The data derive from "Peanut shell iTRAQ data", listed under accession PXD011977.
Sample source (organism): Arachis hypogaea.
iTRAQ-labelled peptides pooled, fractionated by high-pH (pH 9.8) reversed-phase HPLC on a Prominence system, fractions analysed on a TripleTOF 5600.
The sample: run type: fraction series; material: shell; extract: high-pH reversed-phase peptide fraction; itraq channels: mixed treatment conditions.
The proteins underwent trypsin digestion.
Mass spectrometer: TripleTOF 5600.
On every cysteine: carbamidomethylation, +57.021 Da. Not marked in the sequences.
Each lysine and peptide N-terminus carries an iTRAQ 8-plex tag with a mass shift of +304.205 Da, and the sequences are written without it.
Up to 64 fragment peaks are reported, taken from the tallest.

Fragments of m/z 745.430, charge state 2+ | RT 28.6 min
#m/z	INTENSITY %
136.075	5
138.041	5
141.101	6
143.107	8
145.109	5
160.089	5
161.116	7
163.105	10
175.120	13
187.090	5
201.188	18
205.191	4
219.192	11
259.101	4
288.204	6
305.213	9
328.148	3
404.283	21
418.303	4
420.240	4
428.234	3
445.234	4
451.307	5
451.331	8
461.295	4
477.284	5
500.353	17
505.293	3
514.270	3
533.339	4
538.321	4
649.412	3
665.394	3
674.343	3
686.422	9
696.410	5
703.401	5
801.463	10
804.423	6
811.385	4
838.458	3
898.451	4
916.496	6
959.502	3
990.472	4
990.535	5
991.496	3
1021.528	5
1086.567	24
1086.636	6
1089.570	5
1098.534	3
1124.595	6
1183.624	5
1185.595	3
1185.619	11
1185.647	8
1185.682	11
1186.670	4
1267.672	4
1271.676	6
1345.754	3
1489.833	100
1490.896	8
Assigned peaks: y1 (175.120); y2 (288.204); y4 (500.353); y6 (686.422); y10 (1086.567); b1 (404.283); b2 (461.295); b8 (1089.570); y8-H2O (898.451); cleaved tag (305.213)
Best candidate: VGLDDADVLIR - 0.99
Mods: only the fixed ones
Chemical formula: C58[13C]7H112N17[15N]O21
Monoisotopic mass: 1488.8455 Da
Share of listed intensity explained: 22%
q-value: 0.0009
Order not shown by the fragments: L3-D5, A6-D7